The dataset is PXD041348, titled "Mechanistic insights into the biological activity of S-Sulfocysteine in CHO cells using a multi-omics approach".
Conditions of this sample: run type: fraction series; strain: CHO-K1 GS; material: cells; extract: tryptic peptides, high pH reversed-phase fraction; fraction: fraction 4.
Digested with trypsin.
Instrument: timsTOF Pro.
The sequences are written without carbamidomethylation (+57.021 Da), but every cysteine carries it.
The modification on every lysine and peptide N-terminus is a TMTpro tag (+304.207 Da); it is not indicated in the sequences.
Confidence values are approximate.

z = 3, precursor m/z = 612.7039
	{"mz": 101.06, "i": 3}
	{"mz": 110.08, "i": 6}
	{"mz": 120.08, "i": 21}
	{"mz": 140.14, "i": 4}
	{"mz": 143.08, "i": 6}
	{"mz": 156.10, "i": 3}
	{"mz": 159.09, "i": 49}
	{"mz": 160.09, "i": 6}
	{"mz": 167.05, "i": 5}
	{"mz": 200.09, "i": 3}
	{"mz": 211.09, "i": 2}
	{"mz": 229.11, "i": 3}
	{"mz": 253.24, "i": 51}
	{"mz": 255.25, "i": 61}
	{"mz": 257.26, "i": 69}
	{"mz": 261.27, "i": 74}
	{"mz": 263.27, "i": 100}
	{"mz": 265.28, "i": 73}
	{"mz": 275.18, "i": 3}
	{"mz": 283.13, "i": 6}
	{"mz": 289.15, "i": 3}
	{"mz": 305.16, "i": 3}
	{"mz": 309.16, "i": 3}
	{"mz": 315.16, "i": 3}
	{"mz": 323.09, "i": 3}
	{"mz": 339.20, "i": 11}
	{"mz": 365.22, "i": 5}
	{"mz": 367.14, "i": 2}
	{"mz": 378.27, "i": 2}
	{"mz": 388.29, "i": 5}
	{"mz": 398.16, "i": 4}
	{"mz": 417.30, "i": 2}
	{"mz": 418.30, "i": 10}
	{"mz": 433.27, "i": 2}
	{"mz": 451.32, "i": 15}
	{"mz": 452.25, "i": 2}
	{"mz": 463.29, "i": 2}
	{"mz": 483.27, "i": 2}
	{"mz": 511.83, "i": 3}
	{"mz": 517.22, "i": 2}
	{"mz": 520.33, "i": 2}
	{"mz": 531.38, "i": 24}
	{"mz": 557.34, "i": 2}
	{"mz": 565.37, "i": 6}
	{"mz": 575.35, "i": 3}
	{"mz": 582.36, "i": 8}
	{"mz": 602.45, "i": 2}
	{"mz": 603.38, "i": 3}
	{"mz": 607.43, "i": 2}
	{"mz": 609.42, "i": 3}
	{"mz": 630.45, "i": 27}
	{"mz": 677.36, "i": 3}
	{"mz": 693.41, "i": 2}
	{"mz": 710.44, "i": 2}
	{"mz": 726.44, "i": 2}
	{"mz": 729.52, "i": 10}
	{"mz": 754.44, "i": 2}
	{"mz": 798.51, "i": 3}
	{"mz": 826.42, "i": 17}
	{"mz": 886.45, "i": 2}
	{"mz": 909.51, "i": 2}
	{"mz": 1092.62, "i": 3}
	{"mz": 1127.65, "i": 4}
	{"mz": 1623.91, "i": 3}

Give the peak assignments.
imm. W 159.09, b1 418.30, y1 451.32, b2 531.38, y2 565.37, a3 602.45, b3 630.45, y3 693.41, b4 729.52

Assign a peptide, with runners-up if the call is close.
LLVVWNNQNK
How sure: 99%
Competing matches: none

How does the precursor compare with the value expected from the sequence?
The calculated m/z is 612.7044, so the error is -0.9 ppm.

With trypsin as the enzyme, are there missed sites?
None were missed.